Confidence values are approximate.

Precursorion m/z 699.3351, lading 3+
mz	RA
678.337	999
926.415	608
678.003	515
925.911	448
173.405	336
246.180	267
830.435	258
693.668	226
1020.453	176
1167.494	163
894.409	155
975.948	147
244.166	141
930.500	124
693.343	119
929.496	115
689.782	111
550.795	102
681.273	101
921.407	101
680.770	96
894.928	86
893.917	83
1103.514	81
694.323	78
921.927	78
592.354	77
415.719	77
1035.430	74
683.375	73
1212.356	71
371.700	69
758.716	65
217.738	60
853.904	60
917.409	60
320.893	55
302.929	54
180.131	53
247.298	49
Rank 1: VRPVAC[Carbamidomethyl]FVM[Oxidation]SDEN[Deamidated]GRDVK
Estimated confidence: very low, 35%
Could also be: anything else - medium, 65%
Observed mass: 2094.983 Da
Marked peaks:
* 678.34 = precursor-CH4SO³⁺ 13C
* 926.42 = b_16²⁺ 13C
* 678.00 = precursor-CH4SO³⁺
* 925.91 = b_16²⁺
* 246.18 = y_2
* 830.44 = b_7
* 693.67 = precursor-NH3³⁺
* 1020.45 = y_9
* 1167.49 = y_10
* 930.50 = b_8 13C
* 929.50 = b_8
* 415.72 = b_7²⁺
* 683.38 = b_6
* 917.41 = b_16-NH3²⁺

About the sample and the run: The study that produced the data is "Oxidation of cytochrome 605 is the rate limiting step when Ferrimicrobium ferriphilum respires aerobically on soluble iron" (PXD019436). The analysed material came from Ferrimicrobium acidiphilum DSM 19497. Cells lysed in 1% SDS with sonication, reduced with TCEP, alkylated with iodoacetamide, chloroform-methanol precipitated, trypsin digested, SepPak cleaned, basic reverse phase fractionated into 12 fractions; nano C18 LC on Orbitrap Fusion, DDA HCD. Sample conditions: strain: DSM 19497; material: cells. Peptides were produced with trypsin as the protease. Spectra from Orbitrap Fusion, fragmentation method HCD.